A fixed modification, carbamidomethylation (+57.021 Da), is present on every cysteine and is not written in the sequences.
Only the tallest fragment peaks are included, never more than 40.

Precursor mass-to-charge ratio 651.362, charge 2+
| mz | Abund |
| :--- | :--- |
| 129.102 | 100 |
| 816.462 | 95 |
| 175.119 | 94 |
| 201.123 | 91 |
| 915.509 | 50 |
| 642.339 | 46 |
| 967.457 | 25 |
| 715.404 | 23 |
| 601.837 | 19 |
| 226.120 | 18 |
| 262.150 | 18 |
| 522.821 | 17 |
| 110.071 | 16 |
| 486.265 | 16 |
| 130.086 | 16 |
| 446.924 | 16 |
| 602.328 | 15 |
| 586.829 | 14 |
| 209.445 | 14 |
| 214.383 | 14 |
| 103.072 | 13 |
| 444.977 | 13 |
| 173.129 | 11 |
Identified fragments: 175.119 y1+ +R; 602.328 y5+; 715.404 y6+ +L; 816.462 y7+ +T; 915.509 y8+ +V; 486.265 b5+
First choice: GSNKVTLLEANR 0.90
Formula: C54H96N18O19; Bonds covered: 5 of 11; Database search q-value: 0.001; Organism: Homo sapiens; Order not fixed by the main ion series: G1-K4, L8-N11

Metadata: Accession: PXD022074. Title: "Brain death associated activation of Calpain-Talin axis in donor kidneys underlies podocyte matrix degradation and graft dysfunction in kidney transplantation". The biological material was derived from Homo sapiens. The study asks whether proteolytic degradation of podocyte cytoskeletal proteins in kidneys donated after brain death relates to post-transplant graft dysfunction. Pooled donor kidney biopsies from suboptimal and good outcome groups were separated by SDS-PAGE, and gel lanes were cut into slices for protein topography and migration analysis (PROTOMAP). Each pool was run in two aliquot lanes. Sample conditions: run type: fraction series; material: kidney cortex biopsy, pooled; fraction: gel slice 06. Protein digestion was performed with trypsin. Which instrument? Q Exactive HF.